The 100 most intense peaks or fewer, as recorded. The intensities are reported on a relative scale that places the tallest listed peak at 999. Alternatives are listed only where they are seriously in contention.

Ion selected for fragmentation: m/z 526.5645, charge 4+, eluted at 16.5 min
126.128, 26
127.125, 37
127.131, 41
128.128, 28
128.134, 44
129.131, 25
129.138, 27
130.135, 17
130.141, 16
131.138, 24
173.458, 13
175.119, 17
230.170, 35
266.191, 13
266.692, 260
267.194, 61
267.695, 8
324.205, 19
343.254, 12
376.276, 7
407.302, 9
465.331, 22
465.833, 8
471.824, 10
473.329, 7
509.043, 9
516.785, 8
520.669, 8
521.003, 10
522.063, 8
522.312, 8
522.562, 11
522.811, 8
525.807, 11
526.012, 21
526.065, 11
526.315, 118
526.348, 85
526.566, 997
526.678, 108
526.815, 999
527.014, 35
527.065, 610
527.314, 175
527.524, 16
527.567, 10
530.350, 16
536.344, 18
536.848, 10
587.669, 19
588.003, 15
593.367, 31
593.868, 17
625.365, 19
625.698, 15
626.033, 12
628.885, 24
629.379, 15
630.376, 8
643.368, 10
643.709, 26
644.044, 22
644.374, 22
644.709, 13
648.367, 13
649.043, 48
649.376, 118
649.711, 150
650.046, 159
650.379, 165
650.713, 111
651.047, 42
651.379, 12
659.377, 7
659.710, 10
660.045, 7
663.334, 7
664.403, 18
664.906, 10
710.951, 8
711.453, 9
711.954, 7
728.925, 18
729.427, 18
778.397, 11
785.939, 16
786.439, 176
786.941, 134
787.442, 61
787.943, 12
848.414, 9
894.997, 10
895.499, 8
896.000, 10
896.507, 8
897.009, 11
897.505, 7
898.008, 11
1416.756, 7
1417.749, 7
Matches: {"(+229.16)-IIK(+229.16)EENAAEDK(+229.16)R": "firm, 99%"}
Bonds covered: 10 of 11
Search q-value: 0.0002
Source protein: Meiosis-specific nuclear structural protein 1 (MNS1, Q8NEH6)
Residues: 169-180
Organism: Homo sapiens
Observed mass: 2102.229 Da
What each peak is: 526.815 (precursor(4+) iso1), 526.566 (precursor(4+)), 527.065 (precursor(4+) iso2), 266.692 (y2(2+)), 786.439 (b10(2+)), 527.314 (precursor(4+) iso3), 786.941 (b10(2+) iso1), 267.194 (y2(2+) iso1), 787.442 (b10(2+) iso2), 128.134 (reporter), 127.131 (reporter), 127.125 (reporter), 230.170 (tag ion), 593.367 (b6(2+)), 128.128 (reporter), 129.138 (reporter), 643.709 (b11(3+)), 126.128 (reporter), 129.131 (reporter), 628.885 (b7(2+)), 131.138 (reporter), 644.044 (b11(3+) iso1), 644.374 (b11(3+) iso2), 324.205 (y3(2+)), 587.669 (y11(3+)), 664.403 (b8(2+)), 536.344 (b5(2+)), 729.427 (b9(2+) iso1), 728.925 (b9(2+)), 593.868 (b6(2+) iso1), 175.119 (y1), 130.135 (reporter), 130.141 (reporter), 588.003 (y11(3+) iso1), 644.709 (b11(3+) iso3), 787.943 (b10(2+) iso3), 343.254 (b1), 522.562 (precursor-NH3(4+) iso1), 536.848 (b5(2+) iso1), 471.824 (b4(2+)), 664.906 (b8(2+) iso1), 407.302 (b3(2+)), 267.695 (y2(2+) iso2), 522.063 (precursor-H2O(4+)), 522.312 (precursor-NH3(4+)), 516.785 (y7(2+)), 522.811 (precursor-NH3(4+) iso2)

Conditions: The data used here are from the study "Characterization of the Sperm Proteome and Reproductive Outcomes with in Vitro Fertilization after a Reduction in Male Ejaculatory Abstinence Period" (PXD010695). This sample is of Homo sapiens origin. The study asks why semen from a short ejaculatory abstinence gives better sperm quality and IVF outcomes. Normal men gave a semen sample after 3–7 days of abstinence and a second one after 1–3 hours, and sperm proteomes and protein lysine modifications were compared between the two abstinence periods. Sample conditions: material: sperm from semen; clinical group: normal. The digesting enzyme was trypsin. Fragmentation was carried out by HCD, with Orbitrap Fusion as the instrument.